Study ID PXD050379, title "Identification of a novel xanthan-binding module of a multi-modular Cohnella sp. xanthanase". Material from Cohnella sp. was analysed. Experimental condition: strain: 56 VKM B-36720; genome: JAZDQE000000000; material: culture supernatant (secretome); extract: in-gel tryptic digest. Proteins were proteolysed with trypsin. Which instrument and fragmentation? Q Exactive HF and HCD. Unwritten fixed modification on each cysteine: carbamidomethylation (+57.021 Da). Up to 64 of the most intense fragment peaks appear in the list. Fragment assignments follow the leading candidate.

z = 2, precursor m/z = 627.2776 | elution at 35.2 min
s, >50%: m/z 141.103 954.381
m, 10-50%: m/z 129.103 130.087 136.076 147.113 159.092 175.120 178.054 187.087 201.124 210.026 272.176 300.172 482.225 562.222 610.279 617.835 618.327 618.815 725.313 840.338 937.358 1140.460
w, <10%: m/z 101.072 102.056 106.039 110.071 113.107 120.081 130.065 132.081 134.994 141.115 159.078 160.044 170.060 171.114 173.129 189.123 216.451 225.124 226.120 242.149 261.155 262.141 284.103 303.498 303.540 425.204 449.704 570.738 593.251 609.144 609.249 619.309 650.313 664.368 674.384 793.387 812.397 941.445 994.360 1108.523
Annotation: y1 at 147.113; y2 at 262.141; y3 at 425.204; y4 at 482.225; y5 at 610.279; y6 at 725.313; y7 at 840.338; y8 at 954.381; y9 at 1140.460; y9^2+ at 570.738; b2 at 300.172; y1-18 at 129.103; y1-17 at 130.087; y8-17 at 937.358; y9-17^2+ at 562.222; a2 at 272.176; imm Q at 101.072; imm Y at 136.076; imm W at 159.092
Proposed sequence: IWNDDQGYDK
P(correct): 99%
Alternatives: nothing close
Modifications: none; Molecular formula: C55H76N14O20; Monoisotopic mass: 1252.5360 Da; Bonds covered: 9 of 9; Measured neutral mass: 1252.541 Da